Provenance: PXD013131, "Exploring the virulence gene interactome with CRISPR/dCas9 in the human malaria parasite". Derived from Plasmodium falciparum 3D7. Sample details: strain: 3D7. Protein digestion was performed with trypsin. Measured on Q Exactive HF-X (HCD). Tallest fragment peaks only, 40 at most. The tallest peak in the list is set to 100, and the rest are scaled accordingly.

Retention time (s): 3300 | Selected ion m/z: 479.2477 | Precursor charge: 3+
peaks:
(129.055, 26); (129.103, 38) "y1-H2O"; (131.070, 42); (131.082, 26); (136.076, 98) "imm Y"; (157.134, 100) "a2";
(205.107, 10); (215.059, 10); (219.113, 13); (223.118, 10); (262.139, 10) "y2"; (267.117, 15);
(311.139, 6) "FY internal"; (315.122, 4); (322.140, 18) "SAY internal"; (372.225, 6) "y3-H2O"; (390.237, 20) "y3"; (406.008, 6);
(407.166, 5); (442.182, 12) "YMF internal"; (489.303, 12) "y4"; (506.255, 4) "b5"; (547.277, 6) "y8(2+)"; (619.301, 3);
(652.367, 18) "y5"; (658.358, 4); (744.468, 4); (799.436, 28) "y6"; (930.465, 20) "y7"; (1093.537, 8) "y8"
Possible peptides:
1. ALSAYMFYVKDK: 0.99
Mods: none; Elemental formula: C68H102N14O18S; Calculated monoisotopic mass: 1434.7217 Da; Mass error: -0.3 ppm; Share of listed intensity explained: 69%; Protein match: High mobility group protein B2 (PF3D7_0817900, Q8IB14); Location: 27-38; Taxon: Plasmodium falciparum; Measured neutral mass: 1434.721 Da